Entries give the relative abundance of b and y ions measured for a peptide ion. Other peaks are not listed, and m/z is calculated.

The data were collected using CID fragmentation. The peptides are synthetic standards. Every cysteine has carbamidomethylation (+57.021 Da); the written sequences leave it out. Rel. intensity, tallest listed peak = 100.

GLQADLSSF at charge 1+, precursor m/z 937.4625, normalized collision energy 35
453.234 2 y4
485.235 12 b5
568.261 6 y5
598.320 95 b6
639.298 12 y6
685.352 95 b7
767.357 16 y7
772.384 100 b8
880.441 7 y8

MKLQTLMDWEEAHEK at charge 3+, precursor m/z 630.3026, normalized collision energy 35
242.629 2 y4^2+
260.143 7 b2
276.155 3 y2
371.672 2 y6^2+
373.227 5 b3
413.214 6 y3
423.732 3 b7^2+
464.712 18 y7^2+
481.246 4 b8^2+
484.251 12 y4
501.285 3 b4
522.225 4 y8^2+
574.286 4 b9^2+
587.745 27 y9^2+
602.333 6 b5
613.294 26 y5
644.287 5 y10^2+
694.811 16 y11^2+
703.328 2 b11^2+
715.417 7 b6
742.337 22 y6
758.840 15 y12^2+
807.376 14 b13^2+
815.383 100 y13^2+
846.458 5 b7
871.897 6 b14^2+
879.430 17 y14^2+
928.416 11 y7
961.485 14 b8
1043.443 11 y8
1147.564 3 b9
1174.483 5 y9
1276.606 1 b10
1287.567 1 y10
1388.615 2 y11

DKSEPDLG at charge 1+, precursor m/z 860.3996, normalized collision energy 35
244.129 1 b2
331.161 2 b3
401.203 74 y4
460.204 58 b4
530.246 6 y5
557.257 5 b5
617.278 9 y6
672.284 71 b6
745.373 41 y7
785.368 100 b7

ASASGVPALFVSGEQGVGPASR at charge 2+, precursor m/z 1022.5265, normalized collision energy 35
374.167 1 b5
430.241 3 y4
473.235 6 b6
487.262 20 y5
586.331 3 y6
641.325 1 b8
643.352 10 y7
754.409 7 b9
771.411 10 y8
786.412 33 y16^2+
835.947 2 y17^2+
864.457 2 y18^2+
900.453 5 y9
901.478 8 b10
907.973 5 y19^2+
943.492 4 y20^2+
957.475 22 y10
987.008 4 y21^2+
1000.546 10 b11
1044.507 30 y11
1087.578 8 b12
1143.575 25 y12
1144.600 5 b13
1273.642 6 b14
1290.644 27 y13
1401.701 6 b15
1403.728 8 y14
1458.722 2 b16
1474.765 2 y15
1557.791 21 b17
1571.818 100 y16
1614.812 6 b18
1782.902 3 b20
1869.934 2 b21